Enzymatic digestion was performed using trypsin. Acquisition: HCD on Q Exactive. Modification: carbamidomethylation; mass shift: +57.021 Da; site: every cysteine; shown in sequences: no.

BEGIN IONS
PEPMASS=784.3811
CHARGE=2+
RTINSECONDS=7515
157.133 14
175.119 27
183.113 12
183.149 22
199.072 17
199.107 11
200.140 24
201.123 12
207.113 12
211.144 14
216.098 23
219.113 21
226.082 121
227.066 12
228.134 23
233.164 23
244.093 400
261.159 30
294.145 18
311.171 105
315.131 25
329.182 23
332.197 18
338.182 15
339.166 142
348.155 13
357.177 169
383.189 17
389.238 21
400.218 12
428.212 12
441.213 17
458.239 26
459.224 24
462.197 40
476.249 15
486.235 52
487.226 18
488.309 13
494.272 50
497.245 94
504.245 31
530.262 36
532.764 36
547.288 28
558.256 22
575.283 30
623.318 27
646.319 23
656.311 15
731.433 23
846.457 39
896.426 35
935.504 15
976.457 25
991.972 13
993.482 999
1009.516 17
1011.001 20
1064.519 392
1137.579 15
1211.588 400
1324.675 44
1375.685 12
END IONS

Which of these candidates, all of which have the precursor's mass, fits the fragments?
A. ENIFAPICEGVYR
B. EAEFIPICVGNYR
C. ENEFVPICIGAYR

Select A (ENIFAPICEGVYR).

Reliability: secure
Assignments:
mz,ion
175.12,y1
183.15,internal PI-CO
200.14,internal NI-CO
211.14,internal PI
216.10,a2
219.11,internal FA
226.08,b2-H2O
227.07,b2-NH3
228.13,internal NI
233.16,internal IF-CO
244.09,b2
261.16,internal IF
329.18,a3
332.20,internal IFA
338.18,y2
339.17,b3-H2O
357.18,b3
476.25,a4
486.24,b4-H2O
494.27,y4
497.25,y8^2+
504.25,b4
532.76,y9^2+
547.29,a5
558.26,b5-NH3
575.28,b5
623.32,y5
656.31,internal PICEGV
896.43,y7
976.46,y8-NH3
993.48,y8
1064.52,y9
1211.59,y10
1324.68,y11